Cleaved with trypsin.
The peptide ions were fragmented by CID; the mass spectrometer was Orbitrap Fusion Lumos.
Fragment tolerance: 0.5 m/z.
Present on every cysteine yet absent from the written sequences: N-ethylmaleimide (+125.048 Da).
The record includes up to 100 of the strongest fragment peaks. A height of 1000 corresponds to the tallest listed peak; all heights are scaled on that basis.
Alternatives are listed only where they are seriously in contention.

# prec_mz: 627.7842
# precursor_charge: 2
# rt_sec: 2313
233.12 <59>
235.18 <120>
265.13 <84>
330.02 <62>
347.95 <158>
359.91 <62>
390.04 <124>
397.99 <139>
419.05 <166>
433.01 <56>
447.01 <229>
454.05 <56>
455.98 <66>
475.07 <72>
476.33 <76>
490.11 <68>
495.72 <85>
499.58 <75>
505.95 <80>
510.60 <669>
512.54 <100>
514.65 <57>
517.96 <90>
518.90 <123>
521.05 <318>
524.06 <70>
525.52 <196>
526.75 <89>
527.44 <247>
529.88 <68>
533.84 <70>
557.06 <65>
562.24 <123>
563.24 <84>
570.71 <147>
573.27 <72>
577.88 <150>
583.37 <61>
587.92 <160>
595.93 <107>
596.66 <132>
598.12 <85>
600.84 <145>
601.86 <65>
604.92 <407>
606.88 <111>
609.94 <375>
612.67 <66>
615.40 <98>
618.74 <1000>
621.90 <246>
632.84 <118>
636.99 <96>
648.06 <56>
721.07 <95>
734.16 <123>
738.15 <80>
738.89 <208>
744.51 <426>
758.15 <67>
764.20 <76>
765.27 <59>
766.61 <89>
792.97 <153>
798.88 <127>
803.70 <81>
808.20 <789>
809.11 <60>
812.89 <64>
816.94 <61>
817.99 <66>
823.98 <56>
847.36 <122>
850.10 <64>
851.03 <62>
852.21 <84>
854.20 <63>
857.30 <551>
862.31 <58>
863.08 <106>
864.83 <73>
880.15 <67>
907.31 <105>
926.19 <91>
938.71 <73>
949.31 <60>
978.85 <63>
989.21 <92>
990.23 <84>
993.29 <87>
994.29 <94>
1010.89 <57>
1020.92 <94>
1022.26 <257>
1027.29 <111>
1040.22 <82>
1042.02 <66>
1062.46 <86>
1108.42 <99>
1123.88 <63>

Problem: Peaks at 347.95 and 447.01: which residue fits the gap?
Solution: Between the peaks lies a gap of 99.06, matching valine (V), for which the residue mass is 99.07.

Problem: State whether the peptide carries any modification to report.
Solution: Modifications to report: none.

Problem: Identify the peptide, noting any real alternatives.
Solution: {"MTDVWTMQSR": "99%"}

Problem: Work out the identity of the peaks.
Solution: 618.74 is precursor-H2O++; 808.20 is y6+; 521.05 is y4+; 1022.26 is y8+; 447.01 is b4+; 419.05 is a4+; 347.95 is b3+; 390.04 is y3+; 562.24 is y9++; 734.16 is b6+; 907.31 is y7+; 993.29 is b8+; 330.02 is b3-H2O+; 809.11 is y6+ 13C; 454.05 is y7++

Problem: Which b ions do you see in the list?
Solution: b3, b4, b6 and b8.

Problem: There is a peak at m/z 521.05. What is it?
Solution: It is y4+ at m/z 521.05: the last 4 residues (MQSR), charge 1+.

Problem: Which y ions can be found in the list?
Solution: y3, y4, y6, y7, y8 and y9.

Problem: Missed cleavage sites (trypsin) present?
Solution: Zero.